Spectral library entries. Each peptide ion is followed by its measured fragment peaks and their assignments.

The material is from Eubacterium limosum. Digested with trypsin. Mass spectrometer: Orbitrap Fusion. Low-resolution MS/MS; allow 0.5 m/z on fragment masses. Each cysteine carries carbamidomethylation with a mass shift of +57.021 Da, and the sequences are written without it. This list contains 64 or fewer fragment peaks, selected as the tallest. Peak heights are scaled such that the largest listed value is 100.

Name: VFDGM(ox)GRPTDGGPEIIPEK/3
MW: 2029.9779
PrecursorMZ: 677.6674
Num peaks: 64
217.2 2
219.2 6 a2
247.2 4 b2
359.1 3
362.3 2 b3
373.3 7 y3
413.6 8
486.3 3 y4
546.6 3
557.8 5
559.6 2
566.5 3
575.1 2
589.8 2
592.7 2
624.9 7
627.2 6
628.4 2
638.9 4
643.2 3
644.8 10 y18+++
645.5 2
652.1 3
654.1 4
656.2 3
656.9 3
660.1 2
664.8 6
667.5 2
668.5 4
669.3 9
670.3 3
671.6 5
733.6 11 y14++
734.3 3
773.6 7
779.4 2 b7
803.8 2
807.3 5
810.5 4
820.8 3
825.6 3 y7
830.1 8 b16++
831.0 2
835.6 15 y16++
836.5 6
846.5 2
861.3 3
882.5 2 y8
884.1 5
885.0 3
893.2 100 y17++
894.1 32
897.3 2
935.0 3
939.6 5 y9
966.7 9 y18++
967.7 4
972.4 2
996.5 2
997.6 3
1111.6 4
1206.5 3 b12
1209.6 3
Match probability: 99%

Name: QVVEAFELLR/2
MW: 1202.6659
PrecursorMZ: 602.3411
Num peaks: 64
228.2 3 b2
229.1 2
288.2 7 y2
300.1 4
309.0 2
310.1 5 b3-NH3
327.3 2
401.3 8 y3
439.1 7
460.2 3
468.2 2
486.2 2
488.7 5
489.3 2
508.7 3
510.2 8 b5-NH3
511.1 3 b5-NH3 13C
517.3 6
529.2 2
530.4 12 y4
531.5 2 y4 13C
538.3 2
557.2 3
561.9 3
565.9 3
567.6 2
571.4 2
573.0 5
574.3 2
575.7 4
576.6 2
580.8 2
581.9 4
584.3 7
585.7 5
586.7 3
588.1 7
590.2 5
593.2 100 p-H2O++
593.9 63
595.0 9
596.0 2
644.6 3
646.5 2
657.1 5
659.9 2
677.4 15 y5
678.4 3 y5 13C
702.6 3
709.5 2
727.5 6
746.6 2
748.3 16 y6
749.5 4 y6 13C
786.4 2 b7-NH3
829.4 2
877.5 9 y7
878.5 3 y7 13C
899.5 3 b8-NH3
900.6 2 b8-NH3 13C
961.5 5
976.4 11 y8
977.5 4 y8 13C
1012.5 4 b9-NH3
Match probability: 99%

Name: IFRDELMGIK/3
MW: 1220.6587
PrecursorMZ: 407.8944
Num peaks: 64
143.2 2
147.2 2
185.2 3
199.2 4
213.1 4
224.7 3
227.2 3
233.2 5 a2
245.1 2
246.1 2
256.2 7
257.2 5
261.1 2
266.8 3
281.2 2
284.2 5
285.1 2
317.2 15 y3
318.3 3
331.3 4 b5++
355.3 2
356.3 2
364.8 2
372.3 8
373.0 2
373.8 19
384.7 2
387.7 7 b6++
388.3 2
396.8 2
398.1 2
398.8 2
401.9 6
402.6 12
415.3 1
439.4 2
448.2 20 y4
449.3 4 y4 13C
453.2 2
458.1 2
459.2 3
472.4 2
481.4 30 y8++
482.3 5
529.3 7
530.3 14
531.2 3
545.8 2
548.3 2
554.9 100 y9++
555.8 13
561.3 5 y5
569.3 2
570.3 1
588.4 10
589.4 3
601.3 10
602.3 3
643.4 2
661.2 8 b5
662.4 2 b5 13C
690.5 1
774.4 4 b6
792.3 2
Match probability: 99%

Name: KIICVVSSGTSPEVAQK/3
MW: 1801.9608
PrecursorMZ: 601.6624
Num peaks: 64
336.4 5
493.4 2
495.5 3
502.1 3
508.5 2
515.3 2 b4
523.0 3
523.9 2
528.2 2
531.8 42
536.1 2
537.1 4
544.6 3
547.8 4
548.7 12
549.6 7
552.0 2
557.9 17 b11-H2O++
558.8 4
565.8 12
567.0 100 b11++
568.0 4
569.1 4
570.2 6
571.0 3
574.8 26
575.7 12
576.4 2
579.0 2
579.9 3
580.9 7
581.7 2
582.9 3
583.9 8
586.5 7
589.7 30
590.3 15
591.5 3
592.4 8
593.1 3
595.7 57
596.7 3
614.3 3 b5
671.3 18 y6
672.4 6 y6 13C
675.3 4
708.1 2
713.6 4 b6
722.1 2
729.5 4
758.3 3 y7
764.5 7
786.4 8
787.2 2
802.9 5
807.9 5
820.2 2
827.5 2
829.1 9 b16++ or y16-H2O++
836.4 3
890.5 3
903.4 5
1072.4 2
1073.5 2
Match probability: 99%